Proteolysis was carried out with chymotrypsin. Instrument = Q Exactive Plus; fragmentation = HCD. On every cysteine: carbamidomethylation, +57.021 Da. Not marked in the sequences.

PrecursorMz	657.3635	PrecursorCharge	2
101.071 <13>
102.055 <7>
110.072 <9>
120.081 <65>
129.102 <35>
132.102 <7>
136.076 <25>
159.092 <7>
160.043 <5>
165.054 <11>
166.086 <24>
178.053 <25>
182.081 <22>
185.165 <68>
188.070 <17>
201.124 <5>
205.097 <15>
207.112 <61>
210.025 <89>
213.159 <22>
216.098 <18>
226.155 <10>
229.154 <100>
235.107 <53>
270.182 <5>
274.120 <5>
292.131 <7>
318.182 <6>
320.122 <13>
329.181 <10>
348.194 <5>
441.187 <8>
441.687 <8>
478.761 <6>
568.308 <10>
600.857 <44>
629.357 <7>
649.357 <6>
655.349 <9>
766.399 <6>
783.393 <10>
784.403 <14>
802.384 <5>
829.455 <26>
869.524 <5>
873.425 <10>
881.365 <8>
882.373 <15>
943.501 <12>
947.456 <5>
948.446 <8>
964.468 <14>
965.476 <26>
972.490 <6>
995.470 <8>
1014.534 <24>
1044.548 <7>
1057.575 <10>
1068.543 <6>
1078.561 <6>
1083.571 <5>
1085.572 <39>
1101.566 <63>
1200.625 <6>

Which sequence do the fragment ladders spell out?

Taking the precursor at m/z 657.3635 with its charge of 2+, we get a neutral mass of 1312.712 Da.

The y-ion series, read from the C-terminus, with a start of 19.018 (water plus a proton):
y1 132.102: +113.084 = L/I
y2 229.154: +97.052 = P
y(n) 829.455: +600.301 = a gap that this step does not resolve
y(n) 943.501: +114.046 = N
y(n) 1044.548: +101.047 = T
y(n) 1101.566: +57.018 = G
y(n) 1200.625: +99.059 = V
Mass difference, last y ion to MH+: 113.09 = L/I

b series, N-terminal residue first, counted from a proton (1.007):
b2 213.159: +212.152 = a gap that may be L/I + V (this step gives no order)
b3 270.182: +57.023 = G
b(n) 1014.534: +744.352 = a gap that this step does not resolve
b(n) 1085.572: +71.038 = A
Last b -> MH+ - H2O (whole peptide): 210.14 = a gap that may be L/I + P (this step gives no order)

From b 1014.534, y 829.455 and the neutral mass: 529.26 = a gap that this step does not resolve

These singly charged ions give only part of the sequence: LVGTN<529.26>APL. I and L are not distinguished.

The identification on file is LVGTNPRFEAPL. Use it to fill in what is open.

529.26 = PRFE (calculated 529.265)
The whole peptide comes to 1312.714 Da, against 1312.712 measured.

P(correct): 99%
Fragment annotation: y1+ +L = 132.102, y2+ +P = 229.154, y7+ = 829.455, y8+ +N = 943.501, y9+ +T = 1044.548, y10+ +G = 1101.566, y11+ +V = 1200.625, b2+ +LV = 213.159, b3+ +G = 270.182, b9+ = 1014.534, b10+ +A = 1085.572, b10-NH3+ = 1068.543, a2+ = 185.165, a10+ = 1057.575, imm. E = 102.055, imm. F = 120.081